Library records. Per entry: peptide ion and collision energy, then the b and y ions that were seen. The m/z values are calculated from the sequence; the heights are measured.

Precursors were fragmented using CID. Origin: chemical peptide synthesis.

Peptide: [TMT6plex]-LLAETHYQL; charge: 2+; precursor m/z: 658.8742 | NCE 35
260.160: 3.0 <y2+>
343.254: 5.0 <b1+>
423.224: 6.0 <y3+>
447.766: 65.0 <b6++>
456.338: 8.0 <b2+>
527.375: 13.0 <b3+>
529.298: 43.0 <b7++>
560.283: 5.0 <y4+>
593.327: 100.0 <b8++>
757.466: 28.0 <b5+>
861.410: 2.0 <y7+>
894.525: 32.0 <b6+>
974.494: 2.0 <y8+>
1057.588: 19.0 <b7+>

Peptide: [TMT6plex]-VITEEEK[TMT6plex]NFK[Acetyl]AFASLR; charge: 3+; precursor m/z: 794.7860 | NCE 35
288.203: 4.0 <y2+>
329.239: 44.0 <b1+>
375.235: 7.0 <y3+>
442.323: 26.0 <b2+>
446.272: 12.0 <y4+>
543.370: 16.0 <b3+>
593.341: 21.0 <y5+>
644.382: 40.0 <b7++>
664.378: 31.0 <y6+>
672.413: 34.0 <b4+>
701.403: 50.0 <b8++>
726.930: 93.0 <y10++>
774.937: 52.0 <b9++>
801.456: 18.0 <b5+>
834.483: 26.0 <y7+>
855.972: 62.0 <y12++>
859.990: 85.0 <b10++>
895.509: 100.0 <b11++>
920.494: 21.0 <y13++>
930.498: 27.0 <b6+>
971.018: 31.0 <y14++>
981.552: 16.0 <y8+>
1048.077: 4.0 <b14++>
1095.595: 36.0 <y9+>
1104.620: 56.0 <b15++>
1287.756: 2.0 <b7+>
1401.799: 1.0 <b8+>
1452.852: 1.0 <y10+>
1548.867: 1.0 <b9+>

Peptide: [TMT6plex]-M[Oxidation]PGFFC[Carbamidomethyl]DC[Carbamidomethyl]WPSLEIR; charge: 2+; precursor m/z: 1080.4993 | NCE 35
377.206: 24.2 <b1+>
417.246: 4.4 <y3+>
474.258: 2.2 <b2+>
530.330: 3.3 <y4+>
531.280: 5.5 <b3+>
588.279: 3.3 <y9++>
617.362: 3.3 <y5+>
668.295: 1.1 <y10++>
678.348: 7.7 <b4+>
714.414: 45.0 <y6+>
825.417: 5.5 <b5+>
892.400: 73.6 <y14++>
900.494: 19.8 <y7+>
985.447: 6.6 <b6+>
1060.524: 100.0 <y8+>
1100.474: 28.6 <b7+>
1175.551: 12.1 <y9+>
1260.505: 5.5 <b8+>
1335.582: 13.2 <y10+>
1446.584: 13.2 <b9+>
1482.650: 14.3 <y11+>
1629.719: 3.3 <y12+>
1630.669: 7.7 <b11+>
1686.740: 4.4 <y13+>
1743.753: 1.1 <b12+>
1783.793: 71.4 <y14+>
1872.796: 4.4 <b13+>
1985.880: 3.3 <b14+>

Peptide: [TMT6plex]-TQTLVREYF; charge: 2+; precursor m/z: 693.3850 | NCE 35
329.150: 7.0 <y2+>
331.218: 13.0 <b1+>
458.192: 1.0 <y3+>
459.276: 16.0 <b2+>
464.250: 2.0 <y7++>
464.793: 48.0 <b6++>
528.280: 32.0 <y8++>
529.314: 75.0 <b7++>
560.324: 28.0 <b3+>
610.845: 100.0 <b8++>
614.293: 15.0 <y4+>
673.408: 54.0 <b4+>
713.362: 11.0 <y5+>
772.477: 48.0 <b5+>
826.446: 12.0 <y6+>
927.493: 18.0 <y7+>
928.578: 10.0 <b6+>
1055.552: 30.0 <y8+>
1057.620: 4.0 <b7+>
1220.684: 3.0 <b8+>

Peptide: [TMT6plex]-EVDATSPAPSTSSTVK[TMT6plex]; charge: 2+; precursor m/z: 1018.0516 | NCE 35
359.213: 12.0 <b1+>
376.276: 17.0 <y1+>
458.281: 10.0 <b2+>
475.344: 7.0 <y2+>
573.308: 77.0 <b3+>
576.392: 6.0 <y3+>
644.345: 23.0 <b4+>
663.424: 8.0 <y4+>
745.393: 31.0 <b5+>
750.456: 10.0 <y5+>
832.425: 55.0 <b6+>
851.504: 7.0 <y6+>
929.478: 3.0 <b7+>
938.536: 3.0 <y7+>
1000.515: 49.0 <b8+>
1035.588: 54.0 <y8+>
1106.625: 7.0 <y9+>
1184.600: 5.0 <b10+>
1203.678: 100.0 <y10+>
1285.647: 3.0 <b11+>
1290.710: 38.0 <y11+>
1372.679: 3.0 <b12+>
1391.758: 20.0 <y12+>
1459.711: 3.0 <b13+>
1462.795: 56.0 <y13+>
1560.759: 4.0 <b14+>
1577.822: 12.0 <y14+>
1659.828: 10.0 <b15+>
1676.890: 5.0 <y15+>

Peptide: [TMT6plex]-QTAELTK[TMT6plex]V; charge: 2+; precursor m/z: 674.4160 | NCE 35
345.242: 2.0 <y4++>
358.229: 29.0 <b1+>
459.276: 16.0 <b2+>
475.344: 18.0 <y2+>
530.314: 23.0 <b3+>
576.392: 28.0 <y3+>
615.877: 100.0 <b7++>
659.356: 46.0 <b4+>
689.476: 31.0 <y4+>
772.440: 18.0 <b5+>
818.518: 20.0 <y5+>
873.488: 14.0 <b6+>
889.556: 28.0 <y6+>
990.603: 49.0 <y7+>

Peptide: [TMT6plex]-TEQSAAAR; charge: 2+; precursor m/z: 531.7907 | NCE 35
175.119: 60.0 <y1+>
246.156: 3.0 <y2+>
302.164: 3.0 <y6++>
317.193: 3.0 <y3+>
331.218: 17.0 <b1+>
366.685: 1.0 <y7++>
388.230: 13.0 <y4+>
460.260: 63.0 <b2+>
475.262: 23.0 <y5+>
588.319: 27.0 <b3+>
603.321: 61.0 <y6+>
675.351: 28.0 <b4+>
732.363: 38.0 <y7+>
746.388: 55.0 <b5+>
817.425: 94.0 <b6+>
888.462: 100.0 <b7+>

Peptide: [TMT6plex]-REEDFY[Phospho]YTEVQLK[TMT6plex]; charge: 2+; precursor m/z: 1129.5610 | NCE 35
376.276: 34.0 <y1+>
386.271: 11.0 <b1+>
473.792: 14.0 <y6++>
489.360: 15.0 <y2+>
515.314: 15.0 <b2+>
555.324: 2.0 <y7++>
575.244: 3.0 <b6++>
617.418: 20.0 <y3+>
644.357: 20.0 <b3+>
656.776: 4.0 <b7++>
676.839: 2.0 <y8++>
707.300: 2.0 <b8++>
716.487: 25.0 <y4+>
759.383: 100.0 <b4+>
771.821: 11.0 <b9++>
807.886: 3.0 <y10++>
821.355: 3.0 <b10++>
845.529: 15.0 <y5+>
872.408: 9.0 <y11++>
885.385: 13.0 <b11++>
906.452: 7.0 <b5+>
941.927: 10.0 <b12++>
946.577: 18.0 <y6+>
1109.640: 18.0 <y7+>
1149.482: 7.0 <b6+>
1312.545: 7.0 <b7+>
1352.670: 8.0 <y8+>
1413.593: 4.0 <b8+>
1499.739: 71.0 <y9+>
1542.635: 13.0 <b9+>
1614.765: 18.0 <y10+>
1641.703: 17.0 <b10+>
1743.808: 4.0 <y11+>
1769.762: 6.0 <b11+>
1872.851: 5.0 <y12+>
1882.846: 13.0 <b12+>

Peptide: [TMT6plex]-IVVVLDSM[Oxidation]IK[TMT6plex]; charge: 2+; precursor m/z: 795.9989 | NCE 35
343.254: 37.0 <b1+>
376.276: 32.0 <y1+>
442.323: 46.0 <b2+>
489.360: 17.0 <y2+>
541.391: 57.0 <b3+>
636.395: 5.0 <y3+>
640.460: 60.0 <b4+>
723.427: 67.0 <y4+>
753.544: 41.0 <b5+>
838.454: 28.0 <y5+>
868.570: 100.0 <b6+>
951.538: 36.0 <y6+>
955.603: 11.0 <b7+>
1050.607: 35.0 <y7+>
1102.638: 10.0 <b8+>
1149.675: 29.0 <y8+>
1215.722: 16.0 <b9+>
1248.744: 35.0 <y9+>

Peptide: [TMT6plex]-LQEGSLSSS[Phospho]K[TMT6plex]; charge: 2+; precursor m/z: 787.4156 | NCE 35
343.254: 24.0 <b1+>
376.276: 100.0 <y1+>
415.715: 1.0 <y5++>
459.231: 6.0 <y6++>
471.313: 21.0 <b2+>
487.741: 2.0 <y7++>
543.274: 9.0 <y2+>
552.263: 1.0 <y8++>
600.355: 60.0 <b3+>
616.292: 8.0 <y9++>
630.306: 5.0 <y3+>
657.377: 8.0 <b4+>
717.338: 22.0 <y4+>
744.409: 32.0 <b5+>
830.422: 3.0 <y5+>
857.493: 35.0 <b6+>
917.454: 3.0 <y6+>
944.525: 20.0 <b7+>
974.476: 28.0 <y7+>
1031.557: 15.0 <b8+>
1103.518: 9.0 <y8+>
1198.555: 11.0 <b9+>
1231.577: 2.0 <y9+>

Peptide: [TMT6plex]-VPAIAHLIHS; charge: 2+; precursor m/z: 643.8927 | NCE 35
243.109: 17.0 <y2+>
329.239: 18.0 <b1+>
339.190: 1.0 <y6++>
356.193: 7.0 <y3+>
395.732: 2.0 <y7++>
409.758: 44.0 <b6++>
466.300: 65.0 <b7++>
469.277: 5.0 <y4+>
497.328: 3.0 <b3+>
522.842: 36.0 <b8++>
591.371: 100.0 <b9++>
606.336: 5.0 <y5+>
610.413: 6.0 <b4+>
677.373: 3.0 <y6+>
681.450: 18.0 <b5+>
790.457: 2.0 <y7+>
818.509: 13.0 <b6+>
931.593: 29.0 <b7+>
958.547: 31.0 <y9+>
1044.677: 59.0 <b8+>